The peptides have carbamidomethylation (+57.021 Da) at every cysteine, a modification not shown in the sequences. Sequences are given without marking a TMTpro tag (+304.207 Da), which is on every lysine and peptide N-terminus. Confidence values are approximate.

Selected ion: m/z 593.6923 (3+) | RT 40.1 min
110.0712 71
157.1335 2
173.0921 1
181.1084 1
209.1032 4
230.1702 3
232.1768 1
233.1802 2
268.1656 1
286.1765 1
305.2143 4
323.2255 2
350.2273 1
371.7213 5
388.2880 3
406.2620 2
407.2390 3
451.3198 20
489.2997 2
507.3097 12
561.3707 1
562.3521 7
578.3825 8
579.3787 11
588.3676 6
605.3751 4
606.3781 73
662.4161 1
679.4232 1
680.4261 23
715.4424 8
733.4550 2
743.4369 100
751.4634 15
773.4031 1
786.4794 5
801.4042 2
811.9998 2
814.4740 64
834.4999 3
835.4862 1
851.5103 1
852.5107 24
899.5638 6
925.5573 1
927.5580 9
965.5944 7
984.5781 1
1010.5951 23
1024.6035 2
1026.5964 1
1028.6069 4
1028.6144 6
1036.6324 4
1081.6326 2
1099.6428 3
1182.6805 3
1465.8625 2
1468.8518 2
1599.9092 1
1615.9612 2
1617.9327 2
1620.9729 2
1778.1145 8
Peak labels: 451.32 [y1 +K], 579.38 [y2 +Q], 680.43 [y3 +T], 751.46 [y4 +A], 852.51 [y5 +T], 965.59 [y6 +I], 1036.63 [y7 +A], 406.26 [b1 +T], 507.31 [b2 +T], 606.38 [b3 +V], 743.44 [b4 +H], 814.47 [b5 +A], 927.56 [b6 +I], 1028.61 [b7 +T], 1099.64 [b8 +A], 561.37 [y2-H2O], 562.35 [y2-NH3], 662.42 [y3-H2O], 733.46 [y4-H2O], 834.50 [y5-H2O], 835.49 [y5-NH3], 489.30 [b2-H2O], 588.37 [b3-H2O], 1010.60 [b7-H2O], 1081.63 [b8-H2O], 1182.68 [b9-H2O], 578.38 [a3], 715.44 [a4], 786.48 [a5], 899.56 [a6], 173.09 [internal-TA], 181.11 [internal-HA-CO], 209.10 [internal-HA], 268.17 [internal-AIT-H2O], 286.18 [internal-AIT], 110.07 [imm H], 305.21 [whole tag]
Sequences that fit:
1. TTVHAITATQK, 99%
Modified residues: only the fixed ones; Calculated monoisotopic mass: 1778.0547 Da; Mass error: +0.2 ppm; Explained intensity: 89%; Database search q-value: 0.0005; Precursor neutral mass: 1778.055 Da; Specificity: one end was not made by the enzyme

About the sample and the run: Sample organism: Rattus norvegicus. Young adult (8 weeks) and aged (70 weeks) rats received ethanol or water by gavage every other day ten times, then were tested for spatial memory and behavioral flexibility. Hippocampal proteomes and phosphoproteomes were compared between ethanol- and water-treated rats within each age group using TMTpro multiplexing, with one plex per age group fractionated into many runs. Recorded for this sample: material: hippocampus; time: young adult (8 weeks old at start); tmt mix: ethanol gavage and water gavage rats; fraction: 10. Proteolysis: trypsin. Data were collected on Q Exactive HF.